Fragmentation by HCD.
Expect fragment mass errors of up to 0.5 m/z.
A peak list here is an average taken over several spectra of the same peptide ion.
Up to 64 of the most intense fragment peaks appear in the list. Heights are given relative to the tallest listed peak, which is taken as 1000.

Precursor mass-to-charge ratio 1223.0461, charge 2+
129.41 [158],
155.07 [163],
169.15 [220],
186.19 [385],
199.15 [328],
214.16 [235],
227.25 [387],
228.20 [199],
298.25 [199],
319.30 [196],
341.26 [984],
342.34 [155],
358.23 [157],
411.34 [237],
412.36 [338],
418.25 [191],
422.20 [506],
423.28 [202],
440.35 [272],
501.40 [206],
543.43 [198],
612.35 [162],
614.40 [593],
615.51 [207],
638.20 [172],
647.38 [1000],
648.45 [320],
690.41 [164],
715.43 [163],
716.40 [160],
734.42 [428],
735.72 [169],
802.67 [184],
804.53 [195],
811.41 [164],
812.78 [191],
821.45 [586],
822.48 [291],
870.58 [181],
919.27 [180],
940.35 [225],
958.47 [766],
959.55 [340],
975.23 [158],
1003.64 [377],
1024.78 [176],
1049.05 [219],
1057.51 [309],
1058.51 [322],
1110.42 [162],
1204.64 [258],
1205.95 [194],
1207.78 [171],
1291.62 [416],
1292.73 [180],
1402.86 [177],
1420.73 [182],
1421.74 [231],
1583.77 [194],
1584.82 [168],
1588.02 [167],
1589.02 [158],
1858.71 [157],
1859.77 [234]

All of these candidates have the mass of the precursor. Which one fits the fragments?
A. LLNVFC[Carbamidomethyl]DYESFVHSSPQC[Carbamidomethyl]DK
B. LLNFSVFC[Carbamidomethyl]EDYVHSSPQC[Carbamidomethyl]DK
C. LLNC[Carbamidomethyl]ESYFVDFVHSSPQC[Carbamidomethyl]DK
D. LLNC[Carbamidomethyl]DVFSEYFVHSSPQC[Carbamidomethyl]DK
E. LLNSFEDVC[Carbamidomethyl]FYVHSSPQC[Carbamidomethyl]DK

Option A. Matches (b and y ions) = 17 for A, 10 for B, 12 for C, 14 for D and 10 for E.

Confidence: 0.99
Peak labels: 422.20 = y3; 647.38 = y5; 734.42 = y6; 821.45 = y7; 958.47 = y8; 1057.51 = y9; 1204.64 = y10; 1291.62 = y11; 1420.73 = y12; 1583.77 = y13; 1858.71 = y15; 1003.64 = y16^2; 227.25 = b2; 341.26 = b3; 440.35 = b4; 199.15 = a2; 412.36 = a4; 648.45 = y5 isotope; 822.48 = y7 isotope; 959.55 = y8 isotope; 1292.73 = y11 isotope; 1584.82 = y13 isotope